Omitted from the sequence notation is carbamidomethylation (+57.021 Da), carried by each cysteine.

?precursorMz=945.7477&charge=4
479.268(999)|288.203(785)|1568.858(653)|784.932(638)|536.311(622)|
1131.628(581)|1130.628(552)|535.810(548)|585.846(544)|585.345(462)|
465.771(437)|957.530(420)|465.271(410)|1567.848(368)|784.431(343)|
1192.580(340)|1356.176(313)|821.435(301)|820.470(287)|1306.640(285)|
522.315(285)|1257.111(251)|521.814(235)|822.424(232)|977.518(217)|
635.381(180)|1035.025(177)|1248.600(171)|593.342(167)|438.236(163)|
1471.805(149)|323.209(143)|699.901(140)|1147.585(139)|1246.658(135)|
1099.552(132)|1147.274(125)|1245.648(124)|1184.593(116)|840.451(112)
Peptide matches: {"TLQHLINHIVVEGEEDEQQPPKDPLVSMVTDLR": "good"}
Calculated monoisotopic mass: 3778.9200 Da
Explained intensity: 64%
Source protein: Vitellogenin B (A0A4Y5R7W2)
Location: 375-407
Marked peaks: y2 at 288.20, internal PPK at 323.21, internal PPKD at 438.24, b8²⁺ at 479.27, b9²⁺ at 535.81, b9²⁺ iso1 at 536.31, b10²⁺ at 585.35, b10²⁺ iso1 at 585.85, b5 at 593.34, y14²⁺ at 784.43, y14²⁺ iso1 at 784.93, b7 at 820.47, b8 at 957.53, y10 at 1130.63, y10 iso1 at 1131.63, y11 at 1245.65, y11 iso1 at 1246.66, y14 at 1567.85, y14 iso1 at 1568.86

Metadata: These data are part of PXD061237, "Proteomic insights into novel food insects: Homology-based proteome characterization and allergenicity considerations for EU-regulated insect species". Protease: trypsin. Source instrument: Q Exactive HF.